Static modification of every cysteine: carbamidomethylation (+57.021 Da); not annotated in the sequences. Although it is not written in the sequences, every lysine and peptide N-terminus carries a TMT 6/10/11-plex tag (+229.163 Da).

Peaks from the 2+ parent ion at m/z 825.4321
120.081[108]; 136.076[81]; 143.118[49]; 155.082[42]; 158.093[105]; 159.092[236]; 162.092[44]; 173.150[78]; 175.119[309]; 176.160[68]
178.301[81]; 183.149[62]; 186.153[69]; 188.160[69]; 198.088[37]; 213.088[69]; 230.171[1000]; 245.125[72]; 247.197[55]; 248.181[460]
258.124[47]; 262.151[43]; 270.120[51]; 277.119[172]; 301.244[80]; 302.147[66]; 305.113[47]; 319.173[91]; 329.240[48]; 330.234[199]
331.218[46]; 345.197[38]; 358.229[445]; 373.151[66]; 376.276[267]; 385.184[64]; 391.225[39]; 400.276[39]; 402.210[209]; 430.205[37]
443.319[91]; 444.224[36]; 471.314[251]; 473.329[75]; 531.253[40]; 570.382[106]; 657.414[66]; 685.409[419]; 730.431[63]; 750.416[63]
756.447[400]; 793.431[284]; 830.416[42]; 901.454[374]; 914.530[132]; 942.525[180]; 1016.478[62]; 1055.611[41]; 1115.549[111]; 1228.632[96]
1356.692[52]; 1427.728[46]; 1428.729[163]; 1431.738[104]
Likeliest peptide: QLVDAWIEM[+15.9949]GSR, 99%
Molecular formula: C69[13C]4H117N18[15N]O22S | Monoisotopic mass: 1648.8446 Da | Precursor error: +3.1 ppm | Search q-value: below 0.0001 | Source protein: Vacuolar protein sorting-associated protein 18 homolog (Vps18, Q8R307) | Protein positions: 609-620 | Observed mass: 1648.850 Da | Order taken from the database: E8-M9
Annotated peaks: 158.093: y1-NH3; 159.092: Imm-W; 175.119: y1; 230.171: whole tag; 245.125: y2-NH3; 262.151: y2; 302.147: y3-NH3; 319.173: y3; 330.234: a1; 358.229: b1; 373.151: int. DAW; 402.210: y4-CH4SO; 443.319: a2; 471.314: b2; 531.253: y5-CH4SO; 570.382: b3; 657.414: a4; 685.409: b4; 756.447: b5; 793.431: precursor-CH4SO²⁺; 830.416: y7-CH4SO; 901.454: y8-CH4SO; 914.530: a6; 942.525: b6; 1016.478: y9-CH4SO; 1055.611: b7; 1115.549: y10-CH4SO; 1228.632: y11-CH4SO

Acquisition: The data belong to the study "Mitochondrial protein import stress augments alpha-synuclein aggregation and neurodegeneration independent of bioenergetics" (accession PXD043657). The sample material stems from Mus musculus. The sample: material: spinal cord, Triton X-100 insoluble fraction; extract: 0.5% Triton X-100 insoluble fraction. The protein sample was treated with trypsin for digestion. Run on Orbitrap Fusion Lumos.